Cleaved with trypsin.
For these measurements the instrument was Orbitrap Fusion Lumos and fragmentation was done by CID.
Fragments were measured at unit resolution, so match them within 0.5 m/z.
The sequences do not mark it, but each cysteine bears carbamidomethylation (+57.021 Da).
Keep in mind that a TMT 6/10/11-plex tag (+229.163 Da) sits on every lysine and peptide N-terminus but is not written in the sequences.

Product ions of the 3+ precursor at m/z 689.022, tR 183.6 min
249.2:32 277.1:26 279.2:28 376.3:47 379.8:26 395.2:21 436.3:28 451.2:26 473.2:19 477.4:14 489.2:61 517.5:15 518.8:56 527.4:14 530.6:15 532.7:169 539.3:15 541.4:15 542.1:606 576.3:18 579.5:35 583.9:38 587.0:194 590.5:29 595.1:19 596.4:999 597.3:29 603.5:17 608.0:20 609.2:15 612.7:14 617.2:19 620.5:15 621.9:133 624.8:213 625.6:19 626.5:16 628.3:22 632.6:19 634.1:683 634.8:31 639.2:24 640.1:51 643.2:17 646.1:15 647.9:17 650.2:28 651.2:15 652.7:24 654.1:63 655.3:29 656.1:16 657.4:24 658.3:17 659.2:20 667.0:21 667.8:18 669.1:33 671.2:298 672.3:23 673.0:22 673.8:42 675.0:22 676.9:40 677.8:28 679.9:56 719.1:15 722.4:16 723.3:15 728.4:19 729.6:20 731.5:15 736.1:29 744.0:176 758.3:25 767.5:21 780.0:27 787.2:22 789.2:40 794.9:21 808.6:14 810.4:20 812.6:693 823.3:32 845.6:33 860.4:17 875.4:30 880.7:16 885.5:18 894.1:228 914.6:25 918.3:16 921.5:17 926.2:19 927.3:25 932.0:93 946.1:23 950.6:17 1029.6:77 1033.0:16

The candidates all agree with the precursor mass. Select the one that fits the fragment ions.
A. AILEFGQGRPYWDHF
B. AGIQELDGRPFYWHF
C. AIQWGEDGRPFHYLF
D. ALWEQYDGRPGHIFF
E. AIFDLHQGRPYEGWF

Answer: C

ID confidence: secure
Annotation: 279.2 is y2, 542.1 is b12+++, 579.5 is y4, 596.4 is b13+++, 621.9 is b9++, 634.1 is b14+++, 744.0 is b11++, 767.5 is b5-H2O, 812.6 is b12++, 894.1 is b13++, 914.6 is b6, 1029.6 is b7